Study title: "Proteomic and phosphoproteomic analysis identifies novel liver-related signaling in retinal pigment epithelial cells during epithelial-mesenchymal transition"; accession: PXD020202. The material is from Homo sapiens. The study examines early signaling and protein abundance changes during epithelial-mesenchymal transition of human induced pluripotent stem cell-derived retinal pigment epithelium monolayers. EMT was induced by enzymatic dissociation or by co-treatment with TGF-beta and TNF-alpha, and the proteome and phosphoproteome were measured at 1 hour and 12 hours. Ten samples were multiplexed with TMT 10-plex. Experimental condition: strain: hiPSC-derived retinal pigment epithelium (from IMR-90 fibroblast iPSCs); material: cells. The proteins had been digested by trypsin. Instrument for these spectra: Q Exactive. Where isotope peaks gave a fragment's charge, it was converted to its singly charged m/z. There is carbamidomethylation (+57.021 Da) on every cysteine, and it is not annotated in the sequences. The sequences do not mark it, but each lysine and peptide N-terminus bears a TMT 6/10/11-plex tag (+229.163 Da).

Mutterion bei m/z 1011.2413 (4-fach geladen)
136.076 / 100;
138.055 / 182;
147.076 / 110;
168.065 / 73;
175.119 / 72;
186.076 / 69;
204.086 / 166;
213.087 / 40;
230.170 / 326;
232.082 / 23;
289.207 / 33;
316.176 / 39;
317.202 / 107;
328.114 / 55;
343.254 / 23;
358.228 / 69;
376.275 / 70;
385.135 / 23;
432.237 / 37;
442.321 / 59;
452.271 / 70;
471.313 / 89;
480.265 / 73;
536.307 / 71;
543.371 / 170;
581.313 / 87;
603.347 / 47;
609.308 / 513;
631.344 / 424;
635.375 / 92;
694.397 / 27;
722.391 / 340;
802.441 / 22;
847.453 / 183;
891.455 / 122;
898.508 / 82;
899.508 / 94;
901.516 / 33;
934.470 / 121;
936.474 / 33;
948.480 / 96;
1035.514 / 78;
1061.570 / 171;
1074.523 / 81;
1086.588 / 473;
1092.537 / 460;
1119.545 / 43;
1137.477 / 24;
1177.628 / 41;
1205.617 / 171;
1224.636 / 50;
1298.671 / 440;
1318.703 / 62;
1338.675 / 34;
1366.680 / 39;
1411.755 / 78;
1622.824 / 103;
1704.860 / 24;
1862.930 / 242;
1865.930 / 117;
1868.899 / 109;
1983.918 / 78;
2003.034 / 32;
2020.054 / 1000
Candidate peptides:
1. QICPYGSGIIVGPDDSAVDMDECKEPDVCK: 0.99
PTMs: only the fixed ones | Molecular formula: C163[13C]12H280N39[15N]3O58S4 | Error: -2.2 ppm | Intensity explained: 35% | Bond coverage: 16 of 29 | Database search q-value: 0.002 | Observed mass: 4040.936 Da | Stretches of unproven order: P4-Y5, V11-V18, M20-D21, E22-E25, P26-D27
Assigned peaks: 136.076: immonium Y, 230.170: intact tag, 328.114: internal-PDD, 358.228: b1, 376.275: y1, 385.135: internal-GPDD, 471.313: b2, 536.307: y2, 603.347: a3, 631.344: b3, 635.375: y3, 847.453: y5, 891.455: b5, 948.480: b6, 1035.514: b7, 1074.523: b8-H2O, 1092.537: b8, 1177.628: a9, 1205.617: b9, 1318.703: b10, 1622.824: y9, 1868.899: y11, 1983.918: y12